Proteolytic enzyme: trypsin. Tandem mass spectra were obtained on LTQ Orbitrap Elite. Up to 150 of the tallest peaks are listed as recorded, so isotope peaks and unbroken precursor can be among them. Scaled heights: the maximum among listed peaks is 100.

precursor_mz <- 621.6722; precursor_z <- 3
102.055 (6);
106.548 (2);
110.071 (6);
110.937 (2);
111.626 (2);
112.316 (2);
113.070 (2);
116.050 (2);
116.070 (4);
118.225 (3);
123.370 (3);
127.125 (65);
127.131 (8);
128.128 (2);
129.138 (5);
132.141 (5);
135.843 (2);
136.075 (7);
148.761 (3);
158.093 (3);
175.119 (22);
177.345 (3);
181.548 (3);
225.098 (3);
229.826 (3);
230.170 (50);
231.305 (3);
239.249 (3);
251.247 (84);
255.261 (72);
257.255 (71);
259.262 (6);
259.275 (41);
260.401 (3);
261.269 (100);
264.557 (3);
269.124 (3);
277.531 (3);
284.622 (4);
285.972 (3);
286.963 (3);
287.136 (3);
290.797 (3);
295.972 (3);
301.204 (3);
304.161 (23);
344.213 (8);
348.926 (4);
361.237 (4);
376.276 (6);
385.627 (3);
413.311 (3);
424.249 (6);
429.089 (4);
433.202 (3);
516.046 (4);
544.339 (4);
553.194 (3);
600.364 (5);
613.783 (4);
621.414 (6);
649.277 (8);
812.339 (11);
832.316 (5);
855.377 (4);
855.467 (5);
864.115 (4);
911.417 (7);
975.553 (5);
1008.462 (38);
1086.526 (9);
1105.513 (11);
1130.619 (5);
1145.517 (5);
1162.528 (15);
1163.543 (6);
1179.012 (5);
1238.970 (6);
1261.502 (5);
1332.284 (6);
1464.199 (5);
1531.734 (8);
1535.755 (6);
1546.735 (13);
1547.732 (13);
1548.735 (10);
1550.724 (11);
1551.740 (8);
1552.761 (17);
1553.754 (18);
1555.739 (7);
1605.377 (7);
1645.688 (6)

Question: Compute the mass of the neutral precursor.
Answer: Applying (m/z − 1.00728) × 3 yields 1861.995 Da.

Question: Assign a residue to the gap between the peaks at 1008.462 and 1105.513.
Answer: The two peaks differ by 97.051; this matches proline (P), residue mass 97.053.

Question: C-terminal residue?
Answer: Residue: arginine (R).

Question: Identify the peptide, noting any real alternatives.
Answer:
- (+229.16)-NK(+229.16)GPPVYSEEER, 0.99

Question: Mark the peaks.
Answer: 127.125 is tag reporter, 230.170 is tag ion, 1008.462 is y8, 304.161 is y2, 175.119 is y1, 1162.528 is y10, 812.339 is y6, 1105.513 is y9, 649.277 is y5, 344.213 is b1, 127.131 is tag reporter, 911.417 is y7, 136.075 is imm Y, 102.055 is imm E, 1145.517 is y10-NH3, 129.138 is tag reporter, 433.202 is y3, 158.093 is y1-NH3, 287.136 is y2-NH3, 128.128 is tag reporter

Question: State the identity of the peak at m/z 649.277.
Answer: The ion at m/z 649.277 is y5, corresponding to the last 5 residues (SEEER), charge 1+.